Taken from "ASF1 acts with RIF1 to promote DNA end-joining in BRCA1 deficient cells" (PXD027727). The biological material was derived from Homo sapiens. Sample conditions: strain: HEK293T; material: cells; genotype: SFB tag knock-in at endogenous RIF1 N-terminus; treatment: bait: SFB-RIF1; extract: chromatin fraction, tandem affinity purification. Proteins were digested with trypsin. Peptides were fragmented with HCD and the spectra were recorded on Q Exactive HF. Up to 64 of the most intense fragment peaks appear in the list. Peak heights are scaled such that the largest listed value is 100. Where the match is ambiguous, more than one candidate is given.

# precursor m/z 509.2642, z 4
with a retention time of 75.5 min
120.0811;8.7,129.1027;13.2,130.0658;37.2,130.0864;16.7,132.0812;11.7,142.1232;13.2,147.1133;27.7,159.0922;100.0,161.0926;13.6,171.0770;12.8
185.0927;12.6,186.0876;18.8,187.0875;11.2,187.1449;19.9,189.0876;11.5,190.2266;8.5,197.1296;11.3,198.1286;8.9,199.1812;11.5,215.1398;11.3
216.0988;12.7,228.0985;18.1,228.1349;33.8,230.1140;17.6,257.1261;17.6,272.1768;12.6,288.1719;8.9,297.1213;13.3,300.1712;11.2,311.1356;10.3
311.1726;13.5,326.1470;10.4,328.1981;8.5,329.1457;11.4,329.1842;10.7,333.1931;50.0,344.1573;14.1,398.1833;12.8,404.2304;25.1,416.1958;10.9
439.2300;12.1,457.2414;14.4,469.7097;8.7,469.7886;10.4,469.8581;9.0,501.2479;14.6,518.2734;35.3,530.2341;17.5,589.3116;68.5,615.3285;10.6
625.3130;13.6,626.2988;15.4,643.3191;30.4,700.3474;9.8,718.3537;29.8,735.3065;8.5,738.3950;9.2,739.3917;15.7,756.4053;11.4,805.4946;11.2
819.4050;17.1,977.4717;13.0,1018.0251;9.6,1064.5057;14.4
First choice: INTQWLLTSGTTEANAWK
Posterior probability: 0.99
Calculated mass: 2033.0218 Da; Mass error: +2.9 ppm; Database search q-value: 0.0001; Precursor neutral mass: 2033.028 Da
Assignments:
m/z 129.1027: y1-H2O
m/z 130.0864: y1-NH3
m/z 147.1133: y1
m/z 159.0922: W immonium
m/z 161.0926: internal TS-CO
m/z 171.0770: internal TS-H2O
m/z 186.0876: internal AN
m/z 187.1449: internal LT-CO
m/z 189.0876: internal TS
m/z 197.1296: internal LT-H2O
m/z 215.1398: internal LT
m/z 216.0988: internal NT
m/z 228.1349: b2
m/z 230.1140: internal TQ
m/z 257.1261: internal ANA
m/z 272.1768: internal WL-CO
m/z 300.1712: internal WL
m/z 311.1726: b3-H2O
m/z 326.1470: internal NTQ-H2O
m/z 329.1842: b3
m/z 333.1931: y2
m/z 344.1573: internal NTQ
m/z 398.1833: internal TQW-H2O
m/z 404.2304: y3
m/z 416.1958: internal TQW
m/z 439.2300: b4-H2O
m/z 457.2414: b4
m/z 501.2479: y4-NH3
m/z 518.2734: y4
m/z 530.2341: internal NTQW
m/z 589.3116: y5
m/z 615.3285: a5
m/z 625.3130: b5-H2O
m/z 626.2988: b5-NH3
m/z 643.3191: b5
m/z 700.3474: y6-H2O
m/z 718.3537: y6
m/z 738.3950: b6-H2O
m/z 756.4053: b6
m/z 819.4050: y7
m/z 977.4717: y9
m/z 1064.5057: y10